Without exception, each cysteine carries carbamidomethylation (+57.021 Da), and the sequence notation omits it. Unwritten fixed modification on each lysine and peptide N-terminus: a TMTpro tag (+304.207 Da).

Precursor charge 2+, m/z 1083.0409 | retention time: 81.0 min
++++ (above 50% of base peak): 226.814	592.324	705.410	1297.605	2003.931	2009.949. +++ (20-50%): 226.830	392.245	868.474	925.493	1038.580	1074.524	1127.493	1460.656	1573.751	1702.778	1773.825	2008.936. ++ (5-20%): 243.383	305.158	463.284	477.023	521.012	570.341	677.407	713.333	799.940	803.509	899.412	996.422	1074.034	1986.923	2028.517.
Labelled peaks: 713.333 [y6] | 899.412 [y7] | 1127.493 [y9] | 1297.605 [y11] | 1460.656 [y12] | 1573.751 [y13] | 1702.778 [y14] | 1773.825 [y15] | 392.245 [b1] | 463.284 [b2] | 592.324 [b3] | 705.410 [b4] | 868.474 [b5] | 925.493 [b6] | 1038.580 [b7] | 305.158 [y2-NH3] | 996.422 [y8-NH3] | 1074.034 [parent-H2O²⁺] | 1074.524 [parent-NH3²⁺]
What it could be:
1. SAELYGINNWGNGYFR	very high, 99%
Formula: C93[13C]7H142N24[15N]2O28
Calculated mass: 2164.0662 Da
Error: +0.5 ppm
Bond coverage: 9 of 15
Measured neutral mass: 2164.067 Da

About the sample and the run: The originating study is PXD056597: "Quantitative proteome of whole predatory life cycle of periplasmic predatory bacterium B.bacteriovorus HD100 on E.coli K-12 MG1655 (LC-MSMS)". The specimen is from Bdellovibrio bacteriovorus HD100. The study measures the proteome of the predatory bacterium Bdellovibrio bacteriovorus HD100 across its whole predatory life cycle on Escherichia coli K-12 MG1655 prey, sampling from 15 min to 7 h after mixing, plus attack-phase predator and prey-only controls. Each biological replicate (five in total) was TMTpro 18-plex labelled with a pooled reference, then fractionated at high pH before LC-MS/MS. Experimental condition: strain: HD100 and K-12 MG1655; material: cell pellet; genotype: wild type; medium: Ca/HEPES buffer. The enzyme used for digestion was trypsin. Acquired on Orbitrap Fusion Lumos.